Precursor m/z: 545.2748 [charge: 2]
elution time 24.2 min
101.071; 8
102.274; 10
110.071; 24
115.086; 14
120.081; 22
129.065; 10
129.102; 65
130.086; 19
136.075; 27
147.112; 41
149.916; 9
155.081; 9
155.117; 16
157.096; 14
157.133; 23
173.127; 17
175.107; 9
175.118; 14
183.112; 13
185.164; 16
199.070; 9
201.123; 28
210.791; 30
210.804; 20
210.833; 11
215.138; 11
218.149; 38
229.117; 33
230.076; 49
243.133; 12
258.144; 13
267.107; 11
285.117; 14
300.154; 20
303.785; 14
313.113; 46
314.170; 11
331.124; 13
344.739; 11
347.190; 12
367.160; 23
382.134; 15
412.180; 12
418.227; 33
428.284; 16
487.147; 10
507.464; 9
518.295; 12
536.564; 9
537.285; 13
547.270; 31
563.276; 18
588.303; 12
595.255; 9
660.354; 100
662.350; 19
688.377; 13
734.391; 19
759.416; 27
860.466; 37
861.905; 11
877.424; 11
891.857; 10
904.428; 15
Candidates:
#1 DNTVLEAEAK: 99%
Error: +0.1 ppm | Explained intensity: 44% | Cleavages seen: 8 of 9 | Residues the ladder does not order: D1-N2
Fragment annotation: y1 147.112, y2 218.149, y3 347.190, y4 418.227, y5 547.270, y6 660.354, y7 759.416, y8 860.466, b2 230.076, b3 331.124, y1-H2O 129.102, y1-NH3 130.086, y2-NH3 201.123, b3-H2O 313.113, b4-H2O 412.180, LEA internal 314.170

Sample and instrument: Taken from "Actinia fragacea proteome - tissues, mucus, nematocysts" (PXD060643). Sampled organism(s): Actinia fragacea. Conditions of this sample: extract: SDT buffer protein extract, trypsin digest. Digestion protease: trypsin. Note that the instrument was Q Exactive HF.